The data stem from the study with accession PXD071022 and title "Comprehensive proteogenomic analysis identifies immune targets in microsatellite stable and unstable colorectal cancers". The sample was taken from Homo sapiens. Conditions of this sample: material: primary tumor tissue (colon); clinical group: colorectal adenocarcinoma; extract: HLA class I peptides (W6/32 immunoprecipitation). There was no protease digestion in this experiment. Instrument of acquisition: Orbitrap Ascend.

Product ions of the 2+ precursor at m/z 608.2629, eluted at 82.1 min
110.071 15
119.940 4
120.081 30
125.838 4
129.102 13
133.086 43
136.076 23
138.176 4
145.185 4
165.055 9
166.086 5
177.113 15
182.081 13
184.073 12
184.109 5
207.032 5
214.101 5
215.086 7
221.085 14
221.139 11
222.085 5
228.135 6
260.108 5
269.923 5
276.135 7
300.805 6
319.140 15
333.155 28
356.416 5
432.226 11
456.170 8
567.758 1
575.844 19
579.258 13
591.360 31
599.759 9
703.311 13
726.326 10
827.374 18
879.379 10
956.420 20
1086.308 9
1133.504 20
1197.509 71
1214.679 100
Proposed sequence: QMETFM(ox)LHY
Estimated probability: 0.99
Runners-up: n/a
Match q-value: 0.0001; From protein: Ras GTPase-activating-like protein IQGAP1 (IQGAP1, P46940); Location: 1611-1619; Residues whose order the peaks leave open: Q1-M2
Ions assigned:
ion	m/z
y1	182.081
y2	319.140
y3	432.226
y4	579.258
y5	726.326
y6	827.374
y7	956.420
b2	260.108
b7-H2O	879.379
p-NH3^2	599.759
immonium H	110.071
immonium F	120.081
immonium Y	136.076